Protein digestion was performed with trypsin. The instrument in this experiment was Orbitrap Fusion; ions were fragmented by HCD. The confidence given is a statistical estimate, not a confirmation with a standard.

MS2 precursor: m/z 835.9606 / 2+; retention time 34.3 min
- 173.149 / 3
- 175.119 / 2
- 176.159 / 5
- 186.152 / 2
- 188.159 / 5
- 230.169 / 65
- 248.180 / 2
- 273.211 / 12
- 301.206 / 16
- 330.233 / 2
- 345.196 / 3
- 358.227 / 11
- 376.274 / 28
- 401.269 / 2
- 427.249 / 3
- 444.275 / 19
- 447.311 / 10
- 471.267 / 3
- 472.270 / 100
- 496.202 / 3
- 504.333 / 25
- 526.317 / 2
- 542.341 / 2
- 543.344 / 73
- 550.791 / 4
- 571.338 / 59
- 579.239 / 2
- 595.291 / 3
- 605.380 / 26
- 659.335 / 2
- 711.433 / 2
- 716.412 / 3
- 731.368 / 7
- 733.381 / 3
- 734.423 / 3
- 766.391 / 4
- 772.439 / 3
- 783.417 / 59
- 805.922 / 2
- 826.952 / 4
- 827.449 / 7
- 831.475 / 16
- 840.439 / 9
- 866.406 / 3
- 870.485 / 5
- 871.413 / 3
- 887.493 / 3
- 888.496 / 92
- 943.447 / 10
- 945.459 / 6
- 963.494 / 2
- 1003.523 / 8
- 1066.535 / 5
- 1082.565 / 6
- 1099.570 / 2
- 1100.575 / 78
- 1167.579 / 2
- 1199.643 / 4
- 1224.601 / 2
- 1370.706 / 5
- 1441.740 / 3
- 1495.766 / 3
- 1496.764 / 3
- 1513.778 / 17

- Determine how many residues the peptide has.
  Number of residues: 13.

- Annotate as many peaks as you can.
  376.274 (y1 +K[TMT6plex]) | 447.311 (y2 +A) | 504.333 (y3 +G) | 605.380 (y4 +T) | 734.423 (y5 +E) | 831.475 (y6 +P) | 888.496 (y7 +G) | 1003.523 (y8 +D) | 1100.575 (y9 +P) | 550.791 (y9²⁺) | 1199.643 (y10 +V) | 1370.706 (y12 +GN) | 301.206 (b1 +[TMT6plex]-A) | 358.227 (b2 +G) | 472.270 (b3 +N) | 571.338 (b4 +V) | 783.417 (b6 +PD) | 840.439 (b7 +G) | 1066.535 (b9 +PE) | 1167.579 (b10 +T) | 1224.601 (b11 +G) | 716.412 (y5-H2O) | 870.485 (y7-H2O) | 1082.565 (y9-H2O) | 766.391 (b6-NH3) | 273.211 (a1) | 330.233 (a2) | 444.275 (a3) | 543.344 (a4) | 826.952 (precursor-H2O²⁺) | 827.449 (precursor-NH3²⁺) | 496.202 (int. PDGPE) | 230.169 (tag ion)

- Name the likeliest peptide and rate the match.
  1. [TMT6plex]-AGNVPDGPETGAK[TMT6plex] (0.99)

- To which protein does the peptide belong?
  Accessory gland protein Acp32CD (Acp32CD, O46203), residues 233 to 245 (other genes whose proteins hold it: 1).